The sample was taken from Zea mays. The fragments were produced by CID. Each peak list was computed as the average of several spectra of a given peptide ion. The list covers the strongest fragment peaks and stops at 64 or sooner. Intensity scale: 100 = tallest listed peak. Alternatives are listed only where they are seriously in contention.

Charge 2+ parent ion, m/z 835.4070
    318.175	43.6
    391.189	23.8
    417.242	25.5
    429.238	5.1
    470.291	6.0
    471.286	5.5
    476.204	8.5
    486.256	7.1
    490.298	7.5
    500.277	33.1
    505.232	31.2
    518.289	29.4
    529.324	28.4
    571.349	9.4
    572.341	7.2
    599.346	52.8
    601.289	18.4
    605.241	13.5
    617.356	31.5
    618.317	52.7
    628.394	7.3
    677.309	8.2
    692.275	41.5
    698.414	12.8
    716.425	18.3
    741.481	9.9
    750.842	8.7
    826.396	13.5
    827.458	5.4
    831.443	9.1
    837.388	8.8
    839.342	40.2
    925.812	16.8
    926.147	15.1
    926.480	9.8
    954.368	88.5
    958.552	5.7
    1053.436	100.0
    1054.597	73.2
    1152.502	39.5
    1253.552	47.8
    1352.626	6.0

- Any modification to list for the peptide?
  Yes, the peptide bears deamidation on N13.

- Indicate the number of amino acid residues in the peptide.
  It has 15 residues.

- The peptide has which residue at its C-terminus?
  It is arginine (R).

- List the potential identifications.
  GLFVTVVDFSEEN(+0.98)GR
Est. probability: 0.99

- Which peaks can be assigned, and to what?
  318.175 → b3
417.242 → b4
476.204 → y4
490.298 → a5
500.277 → b5-H2O
518.289 → b5
599.346 → b6-H2O
605.241 → y5
617.356 → b6
692.275 → y6
698.414 → b7-H2O
716.425 → b7
826.396 → precursor-H2O²⁺
831.443 → b8
839.342 → y7
954.368 → y8
1053.436 → y9
1152.502 → y10
1253.552 → y11
1352.626 → y12